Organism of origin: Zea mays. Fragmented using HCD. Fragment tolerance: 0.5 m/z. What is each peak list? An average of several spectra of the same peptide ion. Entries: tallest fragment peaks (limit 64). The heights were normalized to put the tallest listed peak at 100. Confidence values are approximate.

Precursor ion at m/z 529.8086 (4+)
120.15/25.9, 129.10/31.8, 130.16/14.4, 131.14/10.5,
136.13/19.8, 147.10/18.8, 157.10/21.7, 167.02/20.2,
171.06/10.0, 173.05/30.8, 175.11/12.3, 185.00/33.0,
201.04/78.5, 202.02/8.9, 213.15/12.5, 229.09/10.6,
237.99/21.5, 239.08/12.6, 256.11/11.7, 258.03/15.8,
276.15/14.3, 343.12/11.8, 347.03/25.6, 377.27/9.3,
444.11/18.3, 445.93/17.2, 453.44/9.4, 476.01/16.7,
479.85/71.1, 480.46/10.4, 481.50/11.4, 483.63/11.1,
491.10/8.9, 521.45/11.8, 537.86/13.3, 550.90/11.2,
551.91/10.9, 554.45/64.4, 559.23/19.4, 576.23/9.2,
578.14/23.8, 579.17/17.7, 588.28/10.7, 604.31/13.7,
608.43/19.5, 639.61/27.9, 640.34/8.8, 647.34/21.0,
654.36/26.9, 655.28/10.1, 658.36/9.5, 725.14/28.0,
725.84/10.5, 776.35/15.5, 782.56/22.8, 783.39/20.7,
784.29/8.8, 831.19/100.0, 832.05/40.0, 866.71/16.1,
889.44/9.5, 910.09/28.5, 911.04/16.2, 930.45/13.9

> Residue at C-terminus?
Lysine (K)

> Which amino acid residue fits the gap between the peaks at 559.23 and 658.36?
The residue mass of valine (V) is 99.07, which matches the gap of 99.13.

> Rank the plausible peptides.
ISPSAPDGALRPKPAVLVAEK
Conf.: secure
Also possible: -

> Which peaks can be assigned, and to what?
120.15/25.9 unknown, 129.10/31.8 y1-H2O, 130.16/14.4 unknown, 131.14/10.5 unknown,
136.13/19.8 unknown, 147.10/18.8 y1, 157.10/21.7 unknown, 167.02/20.2 unknown,
171.06/10.0 unknown, 173.05/30.8 a2, 175.11/12.3 unknown, 185.00/33.0 unknown,
201.04/78.5 b2, 202.02/8.9 unknown, 213.15/12.5 unknown, 229.09/10.6 unknown,
237.99/21.5 unknown, 239.08/12.6 unknown, 256.11/11.7 unknown, 258.03/15.8 y2-H2O,
276.15/14.3 y2, 343.12/11.8 unknown, 347.03/25.6 y3, 377.27/9.3 unknown,
444.11/18.3 unknown, 445.93/17.2 unknown, 453.44/9.4 unknown, 476.01/16.7 unknown,
479.85/71.1 unknown, 480.46/10.4 unknown, 481.50/11.4 unknown, 483.63/11.1 unknown,
491.10/8.9 unknown, 521.45/11.8 unknown, 537.86/13.3 unknown, 550.90/11.2 unknown,
551.91/10.9 unknown, 554.45/64.4 y16³⁺, 559.23/19.4 y5, 576.23/9.2 unknown,
578.14/23.8 unknown, 579.17/17.7 unknown, 588.28/10.7 unknown, 604.31/13.7 y11²⁺,
608.43/19.5 unknown, 639.61/27.9 unknown, 640.34/8.8 y6-H2O or a7, 647.34/21.0 unknown,
654.36/26.9 unknown, 655.28/10.1 unknown, 658.36/9.5 y6, 725.14/28.0 y14²⁺ or b8,
725.84/10.5 unknown, 776.35/15.5 unknown, 782.56/22.8 y15²⁺, 783.39/20.7 unknown,
784.29/8.8 unknown, 831.19/100.0 y16²⁺, 832.05/40.0 unknown, 866.71/16.1 y17²⁺,
889.44/9.5 unknown, 910.09/28.5 y18²⁺, 911.04/16.2 unknown, 930.45/13.9 unknown

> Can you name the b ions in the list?
b2.

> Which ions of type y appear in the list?
y1, y2, y3, y5, y6, y11, y15, y16, y17 and y18.

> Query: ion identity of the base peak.
The peak at m/z 831.19 is y16²⁺: the last 16 residues (PDGALRPKPAVLVAEK), charge 2+.